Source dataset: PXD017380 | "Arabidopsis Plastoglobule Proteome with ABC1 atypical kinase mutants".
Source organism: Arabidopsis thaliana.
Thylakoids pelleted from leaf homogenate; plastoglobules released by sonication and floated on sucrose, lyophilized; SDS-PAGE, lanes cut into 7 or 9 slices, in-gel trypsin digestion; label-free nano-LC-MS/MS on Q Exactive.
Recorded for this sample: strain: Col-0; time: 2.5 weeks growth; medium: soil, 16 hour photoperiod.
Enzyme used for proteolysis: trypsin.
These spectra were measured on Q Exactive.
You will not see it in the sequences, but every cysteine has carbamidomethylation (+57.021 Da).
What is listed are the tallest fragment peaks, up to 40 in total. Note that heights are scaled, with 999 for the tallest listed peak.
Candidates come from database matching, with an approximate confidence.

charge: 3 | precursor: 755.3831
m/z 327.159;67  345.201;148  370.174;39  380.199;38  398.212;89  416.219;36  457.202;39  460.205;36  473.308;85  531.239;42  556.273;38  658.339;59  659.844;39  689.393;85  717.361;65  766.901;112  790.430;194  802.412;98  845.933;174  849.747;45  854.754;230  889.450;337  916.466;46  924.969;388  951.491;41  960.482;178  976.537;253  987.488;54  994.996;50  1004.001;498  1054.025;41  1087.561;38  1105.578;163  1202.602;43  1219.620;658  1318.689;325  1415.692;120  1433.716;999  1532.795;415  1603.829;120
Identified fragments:
| m/z | ion |
|---|---|
| 1433.716 | y13 |
| 1219.620 | y11 |
| 1004.001 | y20++ |
| 1532.795 | y14 |
| 924.969 | y18++ |
| 889.450 | y17++ |
| 1318.689 | y12 |
| 976.537 | y9 |
| 790.430 | y7 |
| 960.482 | b20++ |
| 845.933 | y16++ |
| 1105.578 | y10 |
| 345.201 | y6++ |
| 1415.692 | y13-H2O |
| 1603.829 | y15 |
| 766.901 | y14++ |
| 802.412 | y15++ |
| 398.212 | b5-H2O |
| 689.393 | y6 |
| 473.308 | y4 |
| 717.361 | y13++ |
| 994.996 | y20-H2O++ |
| 916.466 | y18-NH3++ |
| 1202.602 | y11-NH3 |
| 951.491 | y19-H2O++ |
| 659.844 | y12++ |
| 1087.561 | y10-H2O |
| 556.273 | b7-H2O |
| 416.219 | b5 |
Top hit: ASVSAASSAVDVNESVTSEKPTK, high
Modifications: none | Formula: C93H158N26O39 | Calculated mass: 2263.1179 Da | Error: +4.2 ppm | Share of listed intensity explained: 89% | Bond coverage: 15 of 22 | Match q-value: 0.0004 | Peptide ends: one end was not made by the enzyme